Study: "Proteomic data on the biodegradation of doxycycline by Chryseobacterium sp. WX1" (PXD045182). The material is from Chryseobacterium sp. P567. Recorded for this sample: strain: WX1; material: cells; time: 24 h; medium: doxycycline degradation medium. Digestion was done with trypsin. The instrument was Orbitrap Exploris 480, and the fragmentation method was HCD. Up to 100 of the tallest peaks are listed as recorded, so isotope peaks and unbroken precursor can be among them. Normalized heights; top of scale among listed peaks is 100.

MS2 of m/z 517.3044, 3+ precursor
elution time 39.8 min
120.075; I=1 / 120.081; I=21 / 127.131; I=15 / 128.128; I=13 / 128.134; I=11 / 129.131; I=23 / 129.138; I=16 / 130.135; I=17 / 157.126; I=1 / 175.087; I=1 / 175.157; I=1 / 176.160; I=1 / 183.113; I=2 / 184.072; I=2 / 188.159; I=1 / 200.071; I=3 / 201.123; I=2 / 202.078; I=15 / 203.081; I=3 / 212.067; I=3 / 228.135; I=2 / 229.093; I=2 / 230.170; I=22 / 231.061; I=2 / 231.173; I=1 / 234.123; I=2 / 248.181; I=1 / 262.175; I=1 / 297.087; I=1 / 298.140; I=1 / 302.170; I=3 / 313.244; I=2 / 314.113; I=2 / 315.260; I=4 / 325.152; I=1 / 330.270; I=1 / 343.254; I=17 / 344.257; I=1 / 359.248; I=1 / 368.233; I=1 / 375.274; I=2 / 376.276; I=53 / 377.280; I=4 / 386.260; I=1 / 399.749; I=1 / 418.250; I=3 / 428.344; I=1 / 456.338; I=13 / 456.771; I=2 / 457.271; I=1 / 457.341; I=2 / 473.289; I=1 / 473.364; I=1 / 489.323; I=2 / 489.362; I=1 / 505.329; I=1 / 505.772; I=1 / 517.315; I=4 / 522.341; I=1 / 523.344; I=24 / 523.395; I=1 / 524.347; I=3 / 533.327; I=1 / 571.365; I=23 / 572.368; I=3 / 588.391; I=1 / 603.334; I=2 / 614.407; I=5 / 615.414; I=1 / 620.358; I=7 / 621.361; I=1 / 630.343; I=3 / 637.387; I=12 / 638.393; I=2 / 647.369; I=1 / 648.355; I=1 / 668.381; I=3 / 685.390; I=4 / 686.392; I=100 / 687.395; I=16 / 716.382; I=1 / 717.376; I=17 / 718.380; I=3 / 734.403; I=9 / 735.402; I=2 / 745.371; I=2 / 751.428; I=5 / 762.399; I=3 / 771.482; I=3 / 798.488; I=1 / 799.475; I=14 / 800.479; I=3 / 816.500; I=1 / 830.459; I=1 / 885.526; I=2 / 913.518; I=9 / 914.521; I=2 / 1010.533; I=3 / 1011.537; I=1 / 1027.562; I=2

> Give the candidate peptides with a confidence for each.
[TMT6plex]-LLDDLNNFK[TMT6plex] (99%)

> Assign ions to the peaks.
120.081  immonium F
127.131  tag reporter
128.128  tag reporter
128.134  tag reporter
129.131  tag reporter
129.138  tag reporter
130.135  tag reporter
228.135  int LN
229.093  int NN
230.170  intact tag
231.061  int DD
231.173  intact tag 13C
262.175  y_2(2+)
315.260  a_1
343.254  b_1
344.257  b_1 13C
359.248  y_1-NH3
376.276  y_1
377.280  y_1 13C
428.344  a_2
456.338  b_2
457.341  b_2 13C
505.329  y_2-H2O
523.344  y_2
524.347  y_2 13C
571.365  b_3
572.368  b_3 13C
620.358  y_3-NH3
621.361  y_3-NH3 13C
637.387  y_3
638.393  y_3 13C
668.381  b_4-H2O
686.392  b_4
687.395  b_4 13C
734.403  y_4-NH3
735.402  y_4-NH3 13C
751.428  y_4
771.482  a_5
799.475  b_5
800.479  b_5 13C
885.526  a_6
913.518  b_6
914.521  b_6 13C
1010.533  b_7-NH3
1011.537  b_7-NH3 13C
1027.562  b_7

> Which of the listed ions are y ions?
y1, y2, y3 and y4.

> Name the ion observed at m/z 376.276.
The m/z 376.276 peak is y_1, meaning the last residue (K), charge 1+.

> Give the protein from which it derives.
Transcriptional regulator (EG352_02400, A0A1Z3VZU1, Chryseobacterium indologenes), residues 111 to 119; number of other genes with the same peptide: 2.